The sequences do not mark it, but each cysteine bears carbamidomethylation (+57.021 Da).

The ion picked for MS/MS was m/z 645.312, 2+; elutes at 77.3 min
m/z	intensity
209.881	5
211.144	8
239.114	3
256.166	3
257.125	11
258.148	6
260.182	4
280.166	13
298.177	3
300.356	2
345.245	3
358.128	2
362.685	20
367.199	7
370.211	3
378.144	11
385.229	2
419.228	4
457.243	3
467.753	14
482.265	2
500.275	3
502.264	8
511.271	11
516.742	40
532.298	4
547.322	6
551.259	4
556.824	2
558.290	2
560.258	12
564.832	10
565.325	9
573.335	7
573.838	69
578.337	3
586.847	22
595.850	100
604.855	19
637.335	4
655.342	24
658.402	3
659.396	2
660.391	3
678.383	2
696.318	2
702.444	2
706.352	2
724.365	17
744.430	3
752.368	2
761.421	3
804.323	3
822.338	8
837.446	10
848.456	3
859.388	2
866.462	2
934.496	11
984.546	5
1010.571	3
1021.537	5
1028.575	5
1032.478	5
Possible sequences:
* VASPLS(ph)PTSLTH [confident]
Modified residues: phosphorylation on S6; Elemental formula: C53H89N14O21P; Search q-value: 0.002; From protein: PHD finger protein 23 (PHF23, Q9BUL5); Measured neutral mass: 1288.609 Da; Termini: one end was not made by the enzyme
Explained peaks: 516.742: y9 2+; 655.342: y6; 362.685: y7-H3PO4 2+; 724.365: y7-H3PO4; 467.753: y9-H3PO4 2+; 280.166: internal SPL-H2O; 560.258: y10 2+; 257.125: y2; 378.144: internal PLS(ph); 934.496: y9-H3PO4; 511.271: y10-H3PO4 2+; 837.446: y8-H3PO4; 822.338: y7; 258.148: b3; 1032.478: y9; 1021.537: y10-H3PO4; 419.228: y8-H3PO4 2+; 551.259: y10-H2O 2+; 637.335: y6-H2O; 500.275: internal PTSLT; 298.177: internal SPL; 457.243: y4; 370.211: y3; 804.323: y7-H2O; 239.114: y2-H2O; 558.290: y5

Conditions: Species sampled: Homo sapiens. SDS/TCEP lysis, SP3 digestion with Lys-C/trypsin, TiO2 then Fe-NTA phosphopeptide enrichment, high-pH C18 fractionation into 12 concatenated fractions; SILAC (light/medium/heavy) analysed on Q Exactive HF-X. Conditions of this sample: strain: Jurkat (CD22BBz CAR clone) co-incubated with NALM6; material: cells; time: 15 min co-incubation; extract: phosphopeptides (TiO2 and Fe-NTA enrichment); fraction: high pH fraction 11. Digest: trypsin. Run on Q Exactive HF-X, fragmented with HCD.